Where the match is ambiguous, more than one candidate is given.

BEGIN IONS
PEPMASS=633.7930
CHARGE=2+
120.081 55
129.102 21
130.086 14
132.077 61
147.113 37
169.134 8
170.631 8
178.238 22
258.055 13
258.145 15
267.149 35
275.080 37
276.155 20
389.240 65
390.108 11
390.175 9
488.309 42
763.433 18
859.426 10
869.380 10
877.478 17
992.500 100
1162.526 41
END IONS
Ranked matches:
1) NC[Carbamidomethyl]DNFQVLEK (secure, 99%)
Modified residues: carbamidomethylation on C2 | Molecular formula: C53H83N15O19S | Theoretical neutral mass: 1265.5710 Da | Mass error: +0.3 ppm | Share of listed intensity explained: 71% | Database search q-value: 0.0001 | Source protein: Cytoplasmic aconitate hydratase (LOC113491646, A0A7E5V8A9) | Location: 51-60 | Observed mass: 1265.571 Da | Residues whose order the peaks leave open: N1-C2, F5-Q6
Assignments: 120.081 -> F immonium, 129.102 -> y1-H2O+, 130.086 -> y1-NH3+, 147.113 -> y1+, 258.055 -> b2-NH3+, 258.145 -> y2-H2O+, 275.080 -> b2+, 276.155 -> y2+, 389.240 -> y3+, 390.108 -> b3+, 390.175 -> NFQ internal, 488.309 -> y4+, 763.433 -> y6+, 877.478 -> y7+, 992.500 -> y8+

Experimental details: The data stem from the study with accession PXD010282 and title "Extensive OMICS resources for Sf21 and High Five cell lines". Organisms in this study: Spodoptera frugiperda and Trichoplusia ni. Recorded for this sample: strain: High Five; material: cells; extract: tryptic peptides, high pH reversed-phase prefractionated; method: MaxQuant Andromeda peak list, HCD FTMS. Proteins were cut into peptides with trypsin. These are deconvoluted peaks, so an ion of higher charge, the precursor included, can appear at its 1+ m/z.